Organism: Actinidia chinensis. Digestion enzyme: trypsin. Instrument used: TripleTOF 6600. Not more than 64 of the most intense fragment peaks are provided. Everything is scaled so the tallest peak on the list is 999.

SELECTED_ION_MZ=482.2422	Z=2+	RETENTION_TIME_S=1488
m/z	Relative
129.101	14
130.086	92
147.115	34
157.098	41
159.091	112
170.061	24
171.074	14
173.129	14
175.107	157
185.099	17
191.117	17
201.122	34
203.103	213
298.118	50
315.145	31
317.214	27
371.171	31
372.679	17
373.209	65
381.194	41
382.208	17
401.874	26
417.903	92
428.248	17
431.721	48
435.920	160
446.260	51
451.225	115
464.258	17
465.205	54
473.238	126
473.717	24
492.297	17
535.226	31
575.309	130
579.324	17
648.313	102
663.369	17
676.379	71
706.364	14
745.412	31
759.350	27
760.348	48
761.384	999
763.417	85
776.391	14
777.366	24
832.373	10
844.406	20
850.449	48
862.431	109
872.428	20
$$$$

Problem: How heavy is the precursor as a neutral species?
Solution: Taking the proton mass 1.00728 off the m/z and then multiplying by 2 gives 962.470 Da.

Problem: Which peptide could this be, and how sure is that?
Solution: TTWEEGLK - 0.99

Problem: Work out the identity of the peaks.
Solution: 129.101 (y1-H2O) | 130.086 (y1-NH3) | 147.115 (y1) | 159.091 (imm(W)) | 175.107 (a2) | 203.103 (b2) | 317.214 (y3) | 371.171 (b3-H2O) | 372.679 (y6-NH3++) | 381.194 (y6++) | 428.248 (y4-H2O) | 431.721 (y7++) | 446.260 (y4) | 473.238 (precursor-H2O++) | 575.309 (y5) | 761.384 (y6) | 844.406 (y7-H2O) | 862.431 (y7)